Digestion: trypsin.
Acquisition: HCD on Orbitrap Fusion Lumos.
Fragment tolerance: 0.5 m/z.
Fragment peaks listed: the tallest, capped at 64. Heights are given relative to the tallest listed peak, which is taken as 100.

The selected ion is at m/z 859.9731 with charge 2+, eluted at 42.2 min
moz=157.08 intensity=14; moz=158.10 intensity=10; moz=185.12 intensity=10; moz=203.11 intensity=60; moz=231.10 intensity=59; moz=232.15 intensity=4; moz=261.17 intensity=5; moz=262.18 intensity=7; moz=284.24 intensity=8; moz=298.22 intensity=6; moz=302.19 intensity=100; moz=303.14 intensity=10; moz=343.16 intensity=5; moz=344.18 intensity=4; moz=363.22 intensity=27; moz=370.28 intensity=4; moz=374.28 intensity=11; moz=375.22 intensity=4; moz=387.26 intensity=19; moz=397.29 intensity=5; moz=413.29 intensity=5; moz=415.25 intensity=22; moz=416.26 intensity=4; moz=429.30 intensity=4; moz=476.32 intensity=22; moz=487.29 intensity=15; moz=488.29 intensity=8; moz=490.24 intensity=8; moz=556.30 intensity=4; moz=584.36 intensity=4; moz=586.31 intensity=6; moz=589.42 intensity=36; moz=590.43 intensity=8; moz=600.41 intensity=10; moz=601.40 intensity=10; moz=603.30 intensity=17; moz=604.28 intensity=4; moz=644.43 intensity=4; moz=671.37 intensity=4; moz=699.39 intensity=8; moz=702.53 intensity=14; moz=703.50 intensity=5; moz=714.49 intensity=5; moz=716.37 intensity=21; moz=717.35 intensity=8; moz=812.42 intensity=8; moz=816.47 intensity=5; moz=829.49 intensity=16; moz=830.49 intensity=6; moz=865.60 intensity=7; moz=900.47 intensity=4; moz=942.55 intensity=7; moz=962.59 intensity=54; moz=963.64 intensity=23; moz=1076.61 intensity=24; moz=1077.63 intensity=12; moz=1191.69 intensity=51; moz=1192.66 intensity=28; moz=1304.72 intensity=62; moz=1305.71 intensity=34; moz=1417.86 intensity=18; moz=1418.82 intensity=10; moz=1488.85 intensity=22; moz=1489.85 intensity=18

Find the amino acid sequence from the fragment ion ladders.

The precursor's neutral mass is 1717.932 Da, given m/z 859.9731 and charge 2+.

In the y series, reading runs from the C-terminus and begins at water plus a proton (19.018):
y2 262.18: +243.16 = possibly D + K/Q, or E + N, or G + W, or R + S
y3 363.22: +101.04 = T
y4 476.32: +113.10 = L/I
y5 589.42: +113.10 = L/I
y6 702.53: +113.11 = L/I
y7 865.60: +163.07 = Y
y8 962.59: +96.99 = P
y9 1076.61: +114.02 = N
y10 1191.69: +115.08 = D
y11 1304.72: +113.03 = L/I
y12 1417.86: +113.14 = L/I
y13 1488.85: +70.99 = A
The whole peptide (MH+) lies 230.09 above the last y ion, matching possibly D + D, or E + T, or M + V

b ions in order from the N-terminus, measured from a proton (1.007):
b2 231.10: +230.09 = possibly D + D, or E + T, or M + V
b3 302.19: +71.09 = A
b4 415.25: +113.06 = L/I

These steps get as far as [230.09 Da]ALLDNPYLLLT[243.16 Da], leaving the gaps open. Read L as L or I.

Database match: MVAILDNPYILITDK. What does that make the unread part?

The gap of 230.09 is MV, calculated 230.109.
The gap of 243.16 is DK, calculated 243.122.
The peptide's calculated mass is 1717.932 Da.

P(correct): 0.99
Peaks accounted for: y2 at 262.18; y3 at 363.22; y4 at 476.32; y5 at 589.42; y6 at 702.53; y7 at 865.60; y8 at 962.59; y9 at 1076.61; y10 at 1191.69; y11 at 1304.72; y12 at 1417.86; y13 at 1488.85; b2 at 231.10; b3 at 302.19; b4 at 415.25; b3-H2O at 284.24; b4-H2O at 397.29; a2 at 203.11; a4 at 387.26; b4 isotope at 416.26; y5 isotope at 590.43; y6 isotope at 703.50; y8 isotope at 963.64; y9 isotope at 1077.63; y10 isotope at 1192.66; y11 isotope at 1305.71; y12 isotope at 1418.82; y13 isotope at 1489.85